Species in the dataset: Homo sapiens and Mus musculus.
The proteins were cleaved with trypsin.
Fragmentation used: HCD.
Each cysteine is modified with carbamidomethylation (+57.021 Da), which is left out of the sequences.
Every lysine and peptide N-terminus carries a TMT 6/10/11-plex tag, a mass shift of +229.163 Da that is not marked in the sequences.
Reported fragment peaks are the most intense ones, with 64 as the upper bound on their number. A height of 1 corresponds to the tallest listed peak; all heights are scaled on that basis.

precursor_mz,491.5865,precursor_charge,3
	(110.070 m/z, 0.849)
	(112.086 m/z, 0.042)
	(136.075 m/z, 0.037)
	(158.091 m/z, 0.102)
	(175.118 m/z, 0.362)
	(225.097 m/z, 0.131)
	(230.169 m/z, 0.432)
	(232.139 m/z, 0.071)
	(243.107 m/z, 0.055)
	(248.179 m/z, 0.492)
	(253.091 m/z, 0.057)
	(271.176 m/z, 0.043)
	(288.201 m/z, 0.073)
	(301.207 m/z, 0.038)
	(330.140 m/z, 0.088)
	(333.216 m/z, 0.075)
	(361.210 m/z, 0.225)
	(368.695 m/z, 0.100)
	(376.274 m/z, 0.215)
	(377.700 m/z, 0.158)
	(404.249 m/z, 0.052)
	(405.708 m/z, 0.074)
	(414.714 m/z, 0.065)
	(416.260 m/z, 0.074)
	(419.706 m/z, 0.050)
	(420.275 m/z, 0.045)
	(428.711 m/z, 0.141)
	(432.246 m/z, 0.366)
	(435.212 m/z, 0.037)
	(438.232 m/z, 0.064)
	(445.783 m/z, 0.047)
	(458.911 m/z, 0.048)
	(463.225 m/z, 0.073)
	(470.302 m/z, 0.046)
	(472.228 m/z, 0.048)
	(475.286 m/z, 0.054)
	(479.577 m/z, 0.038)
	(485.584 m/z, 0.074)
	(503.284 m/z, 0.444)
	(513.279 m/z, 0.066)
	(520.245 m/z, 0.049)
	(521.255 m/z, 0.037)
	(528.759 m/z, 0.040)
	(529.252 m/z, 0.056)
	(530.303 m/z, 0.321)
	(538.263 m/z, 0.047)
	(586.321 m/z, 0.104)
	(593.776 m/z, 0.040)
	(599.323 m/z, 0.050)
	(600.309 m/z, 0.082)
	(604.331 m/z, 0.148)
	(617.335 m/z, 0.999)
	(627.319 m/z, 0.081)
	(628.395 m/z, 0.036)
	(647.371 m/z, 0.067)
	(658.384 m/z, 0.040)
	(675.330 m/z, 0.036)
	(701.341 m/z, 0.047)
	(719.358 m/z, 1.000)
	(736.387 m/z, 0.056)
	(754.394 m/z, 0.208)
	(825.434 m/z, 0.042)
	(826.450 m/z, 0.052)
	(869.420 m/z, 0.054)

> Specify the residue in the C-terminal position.
That is arginine (R).

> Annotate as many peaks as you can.
175.12	y1 +R
288.20	y2 +L
416.26	y3 +Q
530.30	y4 +N
617.34	y5 +S
754.39	y6 +H
377.70	y6(2+)
869.42	y7 +D
435.21	y7(2+)
521.26	y9(2+) +AT
361.21	b1 +M
432.25	b2 +A
503.28	b3 +A
604.33	b4 +T
719.36	b5 +D
428.71	b6(2+) +H
472.23	b7(2+) +S
529.25	b8(2+) +N
158.09	y1-NH3
271.18	y2-NH3
513.28	y4-NH3
599.32	y5-H2O
600.31	y5-NH3
736.39	y6-H2O
368.70	y6-H2O(2+)
586.32	b4-H2O
701.34	b5-H2O
419.71	b6-H2O(2+)
463.23	b7-H2O(2+)
520.25	b8-H2O(2+)
333.22	a1
404.25	a2
475.29	a3
485.58	parent-H2O(3+)
225.10	int(HS)
243.11	int(NQ)
253.09	int(DH)
330.14	int(SNQ)
110.07	Imm-H
112.09	Imm-R-NH3
230.17	cleaved tag

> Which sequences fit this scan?
MAATDHSNQLR
Assignment confidence: 99%
Could also be: none

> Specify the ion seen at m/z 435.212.
The peak at m/z 435.212 belongs to y7(2+), i.e. the last 7 residues (DHSNQLR), charge 2+.

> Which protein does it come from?
HEAT repeat-containing protein 5B (HEATR5B, Q9P2D3, Homo sapiens), residues 1301 to 1311; number of other genes with the same peptide: 1.

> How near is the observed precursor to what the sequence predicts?
Theoretical m/z = 491.5874, thus error = -1.9 ppm.